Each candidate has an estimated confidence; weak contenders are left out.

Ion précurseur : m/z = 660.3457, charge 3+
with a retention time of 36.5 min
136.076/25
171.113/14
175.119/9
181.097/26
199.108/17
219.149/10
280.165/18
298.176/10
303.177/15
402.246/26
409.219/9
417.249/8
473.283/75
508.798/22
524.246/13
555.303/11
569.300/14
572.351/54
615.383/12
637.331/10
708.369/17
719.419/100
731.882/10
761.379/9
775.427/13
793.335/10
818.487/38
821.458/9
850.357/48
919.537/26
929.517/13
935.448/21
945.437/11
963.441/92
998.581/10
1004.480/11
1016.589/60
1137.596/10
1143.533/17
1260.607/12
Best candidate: KAEYEGDGIPTVFVAVAGR (99%)
Chemical formula: C89H139N23O28
Calculated mass: 1978.0160 Da
Explained intensity: 82%
Source protein: Bifunctional phosphoribosylaminoimidazole carboxylase/phosphoribosylaminoimidazole succinocarboxamide synthetase (PAICS, P22234)
Protein positions: 313-331
Taxon: Homo sapiens
Neutral mass: 1978.015 Da
Residues the ladder does not order: K1-D7, A17-G18
Annotation: 719.419 y7, 963.441 b9, 473.283 y5, 1016.589 y10, 572.351 y6, 850.357 b8, 818.487 y8, 919.537 y9, 402.246 y4, 181.097 internal PT-H2O, 136.076 immonium Y, 508.798 y10^2, 935.448 a9, 280.165 internal PTV-H2O, 199.108 internal PT, 1143.533 b11-H2O, 303.177 y3, 171.113 internal GI, 1260.607 b12, 945.437 b9-H2O, 998.581 y10-H2O, 298.176 internal PTV, 793.335 b7, 175.119 y1, 417.249 internal VFVA

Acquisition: Taxonomy: Homo sapiens. Experimental condition: run type: fraction series; strain: Hep3B; material: cells; health: hepatocellular carcinoma; method: Q Exactive, data-dependent LC-MS/MS; fraction: fraction 8. Tandem mass spectra were obtained by HCD.